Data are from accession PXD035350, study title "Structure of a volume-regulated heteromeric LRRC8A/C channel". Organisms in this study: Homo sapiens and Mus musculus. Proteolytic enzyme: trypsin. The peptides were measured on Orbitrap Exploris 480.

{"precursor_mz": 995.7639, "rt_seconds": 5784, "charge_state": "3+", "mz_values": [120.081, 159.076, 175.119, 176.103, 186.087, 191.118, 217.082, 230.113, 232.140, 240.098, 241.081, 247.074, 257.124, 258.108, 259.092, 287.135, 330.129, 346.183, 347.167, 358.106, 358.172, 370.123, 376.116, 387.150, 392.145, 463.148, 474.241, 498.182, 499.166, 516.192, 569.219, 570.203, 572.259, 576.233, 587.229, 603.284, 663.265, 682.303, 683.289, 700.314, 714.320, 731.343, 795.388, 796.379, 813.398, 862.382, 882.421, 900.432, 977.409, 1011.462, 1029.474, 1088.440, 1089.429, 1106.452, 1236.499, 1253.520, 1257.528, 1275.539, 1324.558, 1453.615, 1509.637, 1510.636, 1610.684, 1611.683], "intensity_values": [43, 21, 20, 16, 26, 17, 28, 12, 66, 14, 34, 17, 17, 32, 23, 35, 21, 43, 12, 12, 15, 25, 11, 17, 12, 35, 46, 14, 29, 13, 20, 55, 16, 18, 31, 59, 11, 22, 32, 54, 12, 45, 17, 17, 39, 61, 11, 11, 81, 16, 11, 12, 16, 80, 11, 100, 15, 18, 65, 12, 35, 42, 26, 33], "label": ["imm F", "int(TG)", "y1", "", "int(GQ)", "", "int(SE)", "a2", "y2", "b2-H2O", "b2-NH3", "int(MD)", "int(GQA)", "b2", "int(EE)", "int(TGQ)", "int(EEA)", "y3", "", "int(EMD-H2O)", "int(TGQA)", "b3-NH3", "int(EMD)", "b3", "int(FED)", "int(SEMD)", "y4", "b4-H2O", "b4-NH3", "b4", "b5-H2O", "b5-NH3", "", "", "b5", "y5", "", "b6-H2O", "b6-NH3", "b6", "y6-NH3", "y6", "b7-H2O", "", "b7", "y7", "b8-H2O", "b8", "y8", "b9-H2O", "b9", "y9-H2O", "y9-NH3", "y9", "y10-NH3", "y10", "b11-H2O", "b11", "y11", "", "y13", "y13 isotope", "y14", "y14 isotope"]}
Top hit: QEEEALLSEMDVTGQAFEDMQEQNGR as its M+1 isotope
Reliability: favoured, 70%
Other contenders: QEEEALLSEMDVTGQ[Deamidated]AFEDMQEQNGR [outside chance, 15%]
Observed mass: 2984.270 Da (M+1 peak)